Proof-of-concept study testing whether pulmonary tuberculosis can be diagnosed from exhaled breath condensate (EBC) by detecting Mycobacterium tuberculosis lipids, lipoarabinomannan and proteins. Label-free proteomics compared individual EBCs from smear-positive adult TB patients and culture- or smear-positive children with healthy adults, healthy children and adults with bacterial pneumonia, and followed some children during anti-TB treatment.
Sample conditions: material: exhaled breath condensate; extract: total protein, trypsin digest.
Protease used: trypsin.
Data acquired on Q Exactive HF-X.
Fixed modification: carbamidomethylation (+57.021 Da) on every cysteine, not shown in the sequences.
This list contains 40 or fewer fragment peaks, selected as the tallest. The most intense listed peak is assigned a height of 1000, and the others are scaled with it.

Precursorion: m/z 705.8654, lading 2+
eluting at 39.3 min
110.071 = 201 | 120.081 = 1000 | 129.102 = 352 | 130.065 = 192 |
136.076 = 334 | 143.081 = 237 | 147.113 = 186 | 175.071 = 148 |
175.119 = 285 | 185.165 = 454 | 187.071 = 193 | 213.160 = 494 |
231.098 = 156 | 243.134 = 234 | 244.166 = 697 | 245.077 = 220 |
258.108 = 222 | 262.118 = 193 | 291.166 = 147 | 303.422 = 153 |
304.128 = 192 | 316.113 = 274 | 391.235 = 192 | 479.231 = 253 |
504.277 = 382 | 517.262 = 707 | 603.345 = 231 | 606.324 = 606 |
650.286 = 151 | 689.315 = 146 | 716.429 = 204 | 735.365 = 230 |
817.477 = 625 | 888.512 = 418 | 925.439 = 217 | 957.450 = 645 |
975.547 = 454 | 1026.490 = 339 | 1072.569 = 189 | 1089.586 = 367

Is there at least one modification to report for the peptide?
No, none to report.

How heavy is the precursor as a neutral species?
First m/z − 1.00728, then × 2: 1409.716 Da.

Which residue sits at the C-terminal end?
Arginine, symbol R.

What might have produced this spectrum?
{"SSFNSATLVTVER": 0.99}

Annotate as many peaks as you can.
175.119 y(1)+ +R | 504.277 y(4)+ +TVE | 603.345 y(5)+ +V | 716.429 y(6)+ +L | 817.477 y(7)+ +T | 888.512 y(8)+ +A | 975.547 y(9)+ +S | 1089.586 y(10)+ +N | 175.071 b(2)+ +SS | 1072.569 y(10)-NH3+ | 304.128 b(3)-H2O+ | 120.081 imm F

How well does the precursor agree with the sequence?
The calculated m/z is 705.8648, so the error is +0.8 ppm.

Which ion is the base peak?
The ion at m/z 120.081 is imm F, corresponding to the immonium ion of phenylalanine.

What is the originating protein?
Iron-sulfur cluster assembly SufBD family protein Rv1462 (Rv1462, P9WFP5, Mycobacterium tuberculosis), residues 99 to 111.

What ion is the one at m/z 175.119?
m/z 175.119 is y(1)+: the last residue (R), charge 1+.